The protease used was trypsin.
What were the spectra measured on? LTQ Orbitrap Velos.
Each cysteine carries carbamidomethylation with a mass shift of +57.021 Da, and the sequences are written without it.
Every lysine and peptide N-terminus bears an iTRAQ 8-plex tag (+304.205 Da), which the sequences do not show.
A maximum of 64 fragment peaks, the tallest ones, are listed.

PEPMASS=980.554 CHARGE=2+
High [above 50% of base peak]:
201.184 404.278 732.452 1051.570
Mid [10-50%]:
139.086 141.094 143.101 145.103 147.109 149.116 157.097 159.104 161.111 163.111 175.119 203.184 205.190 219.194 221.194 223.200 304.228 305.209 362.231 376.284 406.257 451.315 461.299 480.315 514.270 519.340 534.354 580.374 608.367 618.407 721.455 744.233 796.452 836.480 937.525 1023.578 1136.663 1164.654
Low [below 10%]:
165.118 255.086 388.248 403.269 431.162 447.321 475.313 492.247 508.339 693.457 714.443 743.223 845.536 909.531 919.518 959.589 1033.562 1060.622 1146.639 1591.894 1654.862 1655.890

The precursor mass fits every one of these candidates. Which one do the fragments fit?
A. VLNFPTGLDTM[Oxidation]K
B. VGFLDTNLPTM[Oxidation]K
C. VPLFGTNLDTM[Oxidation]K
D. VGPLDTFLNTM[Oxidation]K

The answer is B, VGFLDTNLPTM[Oxidation]K. Series b and y, matched ions: 2 for A, 12 for B, 2 for C and 3 for D.

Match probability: 99%
Identified fragments:
404.278: b1
732.452: y4-CH4SO
1051.570: b7
305.209: whole tag
836.480: b5
461.299: b2
608.367: b3
451.315: y1
580.374: a3
721.455: b4
1164.654: b8
796.452: y4
376.284: a1
534.354: y2-CH4SO
937.525: b6
1136.663: a8
1023.578: y6
845.536: y5-CH4SO
909.531: y5
693.457: a4
1060.622: y7-CH4SO
1146.639: b8-H2O
1033.562: b7-H2O
919.518: b6-H2O